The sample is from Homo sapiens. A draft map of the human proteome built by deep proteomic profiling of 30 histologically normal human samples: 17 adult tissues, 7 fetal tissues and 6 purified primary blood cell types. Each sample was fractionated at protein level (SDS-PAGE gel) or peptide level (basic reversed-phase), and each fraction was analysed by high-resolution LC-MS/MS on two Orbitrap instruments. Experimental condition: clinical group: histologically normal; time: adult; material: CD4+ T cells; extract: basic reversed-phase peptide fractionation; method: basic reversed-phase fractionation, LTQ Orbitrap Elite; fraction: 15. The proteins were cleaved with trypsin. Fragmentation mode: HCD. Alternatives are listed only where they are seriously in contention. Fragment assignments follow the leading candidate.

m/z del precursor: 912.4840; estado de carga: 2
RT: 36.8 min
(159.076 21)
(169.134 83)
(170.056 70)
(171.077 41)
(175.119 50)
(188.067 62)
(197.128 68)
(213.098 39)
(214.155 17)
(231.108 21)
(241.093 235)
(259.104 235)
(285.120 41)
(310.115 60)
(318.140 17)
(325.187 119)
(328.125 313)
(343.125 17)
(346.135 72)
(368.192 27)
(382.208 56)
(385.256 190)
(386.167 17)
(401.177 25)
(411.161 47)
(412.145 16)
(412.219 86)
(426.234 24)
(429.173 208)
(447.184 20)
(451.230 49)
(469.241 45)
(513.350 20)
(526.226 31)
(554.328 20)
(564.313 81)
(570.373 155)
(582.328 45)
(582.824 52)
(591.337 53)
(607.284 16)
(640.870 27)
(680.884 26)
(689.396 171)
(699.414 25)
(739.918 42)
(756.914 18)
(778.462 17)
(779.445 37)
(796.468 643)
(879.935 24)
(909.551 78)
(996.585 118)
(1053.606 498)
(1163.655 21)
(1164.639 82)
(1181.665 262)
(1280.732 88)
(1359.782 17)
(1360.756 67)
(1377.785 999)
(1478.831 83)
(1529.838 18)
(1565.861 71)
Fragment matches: 175.119 is y1, 385.256 is y3, 513.350 is y4, 570.373 is y5, 699.414 is y6, 796.468 is y7, 909.551 is y8, 996.585 is y9, 1053.606 is y10, 1181.665 is y11, 591.337 is y11²⁺, 1280.732 is y12, 640.870 is y12²⁺, 1377.785 is y13, 689.396 is y13²⁺, 1478.831 is y14, 739.918 is y14²⁺, 1565.861 is y15, 188.067 is b2, 259.104 is b3, 346.135 is b4, 447.184 is b5, 778.462 is y7-H2O, 779.445 is y7-NH3, 1163.655 is y11-H2O, 1164.639 is y11-NH3, 582.328 is y11-H2O²⁺, 582.824 is y11-NH3²⁺, 1359.782 is y13-H2O, 1360.756 is y13-NH3, 680.884 is y13-NH3²⁺, 170.056 is b2-H2O, 241.093 is b3-H2O, 328.125 is b4-H2O, 429.173 is b5-H2O, 526.226 is b6-H2O, 231.108 is a3, 318.140 is a4, 159.076 is internal-SA, 169.134 is internal-PV-CO, 197.128 is internal-PV, 325.187 is internal-PVQ, 382.208 is internal-PVQG, 412.219 is internal-PEGK, 426.234 is internal-TPVQ, 469.241 is internal-PVQGS
Proposed sequence: [+43.0058]-GSASTPVQGSIPEGKPLR
How sure: firm
Mods: carbamylation on the N-terminus
Calculated mass: 1822.9537 Da
Precursor mass error: -0.2 ppm
Matched intensity: 91%
Bond coverage: 15 of 17
From protein: Arf-GAP domain and FG repeat-containing protein 2 (AGFG2, O95081)
Observed mass: 1822.953 Da